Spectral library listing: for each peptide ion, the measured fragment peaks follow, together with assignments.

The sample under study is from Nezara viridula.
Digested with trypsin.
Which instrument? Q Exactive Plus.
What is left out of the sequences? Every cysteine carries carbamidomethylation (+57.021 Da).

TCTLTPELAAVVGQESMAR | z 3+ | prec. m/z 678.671
- 147.112 (int. 3)
- 171.112 (int. 3) (AV internal)
- 171.149 (int. 4)
- 175.119 (int. 6) (y1)
- 185.128 (int. 3) (LA internal)
- 206.099 (int. 5)
- 219.148 (int. 4)
- 221.128 (int. 4)
- 227.102 (int. 4) (PE internal)
- 242.149 (int. 2) (AAV internal)
- 246.155 (int. 3) (y2)
- 249.123 (int. 5)
- 251.121 (int. 25)
- 262.085 (int. 9) (b2)
- 265.118 (int. 5)
- 279.115 (int. 8)
- 340.185 (int. 7) (PEL internal)
- 348.142 (int. 4)
- 352.161 (int. 3) (y6-H2O++)
- 363.132 (int. 3) (b3)
- 366.152 (int. 4)
- 377.195 (int. 4) (y3)
- 402.181 (int. 4)
- 411.224 (int. 4) (PELA internal)
- 449.721 (int. 2)
- 458.207 (int. 2) (b4-H2O)
- 458.725 (int. 34)
- 464.227 (int. 13) (y4)
- 476.217 (int. 2) (b4)
- 482.259 (int. 7) (PELAA internal)
- 485.237 (int. 3)
- 494.243 (int. 37)
- 521.268 (int. 3)
- 529.762 (int. 8)
- 541.239 (int. 2)
- 559.253 (int. 9) (b5-H2O)
- 577.263 (int. 12) (b5)
- 579.292 (int. 3)
- 581.330 (int. 4) (PELAAV internal)
- 593.267 (int. 11) (y5)
- 634.355 (int. 2)
- 704.302 (int. 3) (y6-NH3)
- 721.326 (int. 14) (y6)
- 749.382 (int. 8)
- 761.323 (int. 6) (y7-NH3)
- 778.349 (int. 100) (y7)
- 785.349 (int. 5) (b7-H2O)
- 803.358 (int. 25) (b7)
- 860.398 (int. 2) (y8-NH3)
- 862.465 (int. 3)
- 877.417 (int. 57) (y8)
- 916.445 (int. 9) (b8)
- 919.489 (int. 13)
- 969.473 (int. 4) (b9-H2O)
- 976.482 (int. 19) (y9)
- 987.475 (int. 6) (b9)
- 990.518 (int. 6)
- 1040.504 (int. 6) (b10-H2O)
- 1047.524 (int. 14) (y10)
- 1058.513 (int. 13) (b10)
- 1077.557 (int. 20)
- 1109.539 (int. 2)
- 1118.558 (int. 6) (y11)
- 1157.583 (int. 4) (b11)
Probability: 0.99